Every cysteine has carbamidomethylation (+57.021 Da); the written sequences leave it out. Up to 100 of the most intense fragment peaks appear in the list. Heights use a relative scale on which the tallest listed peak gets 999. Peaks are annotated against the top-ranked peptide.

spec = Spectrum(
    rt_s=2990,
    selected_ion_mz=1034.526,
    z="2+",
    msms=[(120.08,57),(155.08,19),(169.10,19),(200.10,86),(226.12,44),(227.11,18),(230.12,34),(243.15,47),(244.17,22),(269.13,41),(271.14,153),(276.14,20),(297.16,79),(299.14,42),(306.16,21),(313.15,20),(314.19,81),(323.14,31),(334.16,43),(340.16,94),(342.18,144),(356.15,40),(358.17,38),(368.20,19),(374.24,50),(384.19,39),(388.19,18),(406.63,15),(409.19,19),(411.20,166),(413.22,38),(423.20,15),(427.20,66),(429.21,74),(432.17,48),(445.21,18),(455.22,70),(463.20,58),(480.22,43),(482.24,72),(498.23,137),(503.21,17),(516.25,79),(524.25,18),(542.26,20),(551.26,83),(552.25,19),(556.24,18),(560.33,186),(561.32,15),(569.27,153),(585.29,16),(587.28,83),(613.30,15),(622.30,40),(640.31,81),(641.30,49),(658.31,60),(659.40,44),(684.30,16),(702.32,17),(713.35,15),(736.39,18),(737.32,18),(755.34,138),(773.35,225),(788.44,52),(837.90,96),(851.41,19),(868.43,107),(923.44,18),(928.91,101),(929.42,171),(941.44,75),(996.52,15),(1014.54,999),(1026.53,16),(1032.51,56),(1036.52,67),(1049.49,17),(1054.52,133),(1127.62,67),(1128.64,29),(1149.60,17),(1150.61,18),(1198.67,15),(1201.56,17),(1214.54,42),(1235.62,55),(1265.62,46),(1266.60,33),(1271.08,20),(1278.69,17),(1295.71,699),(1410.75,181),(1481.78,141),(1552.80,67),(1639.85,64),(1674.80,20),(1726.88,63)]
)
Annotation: 374.24 y3 +NIK, 560.33 y4 +W, 659.40 y5 +V, 788.44 y6 +E, 1014.54 y8 +PE, 1127.62 y9 +I, 1295.71 y11 +PA, 1410.75 y12 +D, 1481.78 y13 +A, 1552.80 y14 +A, 1639.85 y15 +S, 1726.88 y16 +S, 200.10 b3 +AGA, 271.14 b4 +A, 342.18 b5 +A, 429.21 b6 +S, 516.25 b7 +S, 587.28 b8 +A, 773.35 b10 +AD, 941.44 b12 +PA, 1054.52 b13 +I, 996.52 y8-H2O, 1278.69 y11-NH3, 411.20 b6-H2O, 498.23 b7-H2O, 569.27 b8-H2O, 640.31 b9-H2O, 755.34 b10-H2O, 1036.52 b13-H2O, 243.15 a4, 314.19 a5, 1026.53 a13, 169.10 internal PA, 227.11 internal PE, 230.12 internal AAS, 455.22 internal PEEV, 641.30 internal PEEVW
Best hit: AGAAASSAADPAIPEEVWNIK - high, 99%
Chemical formula: C91H142N24O31 | Matched intensity: 67% | From protein: Serine/threonine-protein kinase B-raf (BRAF, P15056) | Protein's organism: Homo sapiens | Precursor neutral mass: 2067.037 Da

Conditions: Sample: Homo sapiens. The fragments were produced by HCD.